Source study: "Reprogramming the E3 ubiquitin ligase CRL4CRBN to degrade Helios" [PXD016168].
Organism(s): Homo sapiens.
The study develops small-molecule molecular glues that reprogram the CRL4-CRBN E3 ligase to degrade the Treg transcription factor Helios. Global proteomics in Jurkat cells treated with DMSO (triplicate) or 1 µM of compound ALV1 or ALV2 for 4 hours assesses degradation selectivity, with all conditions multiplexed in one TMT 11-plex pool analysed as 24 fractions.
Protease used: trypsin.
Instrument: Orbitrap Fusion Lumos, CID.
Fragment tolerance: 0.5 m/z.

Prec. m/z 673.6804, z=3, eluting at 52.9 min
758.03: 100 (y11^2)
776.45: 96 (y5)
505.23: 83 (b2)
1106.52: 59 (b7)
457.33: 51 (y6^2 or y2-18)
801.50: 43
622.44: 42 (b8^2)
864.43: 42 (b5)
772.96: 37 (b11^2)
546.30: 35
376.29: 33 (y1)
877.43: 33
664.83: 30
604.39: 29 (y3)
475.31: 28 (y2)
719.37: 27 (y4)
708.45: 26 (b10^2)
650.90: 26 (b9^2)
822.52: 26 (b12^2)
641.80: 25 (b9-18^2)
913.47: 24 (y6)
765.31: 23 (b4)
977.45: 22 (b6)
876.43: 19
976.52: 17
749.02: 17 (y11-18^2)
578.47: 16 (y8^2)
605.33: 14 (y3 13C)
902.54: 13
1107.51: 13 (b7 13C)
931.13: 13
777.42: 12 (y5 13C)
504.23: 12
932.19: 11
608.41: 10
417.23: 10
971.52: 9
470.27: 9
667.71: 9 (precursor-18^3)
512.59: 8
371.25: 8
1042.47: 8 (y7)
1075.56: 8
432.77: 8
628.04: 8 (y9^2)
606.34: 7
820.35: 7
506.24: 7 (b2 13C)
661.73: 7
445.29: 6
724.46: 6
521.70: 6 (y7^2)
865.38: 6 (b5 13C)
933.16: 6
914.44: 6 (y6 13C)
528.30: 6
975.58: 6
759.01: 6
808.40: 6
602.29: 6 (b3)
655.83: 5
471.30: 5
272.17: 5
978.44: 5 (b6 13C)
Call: [TMT6plex]-C[Carbamidomethyl]DPYVLEHGDEVK[TMT6plex] [99%]
Molecular formula: C83[13C]8H141N19[15N]2O28S; Theoretical neutral mass: 2018.0185 Da; Precursor error: +0.4 ppm; Backbone bonds with an ion: 11 of 12; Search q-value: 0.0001; Organism: Homo sapiens; Order not fixed by the main ion series: C1-D2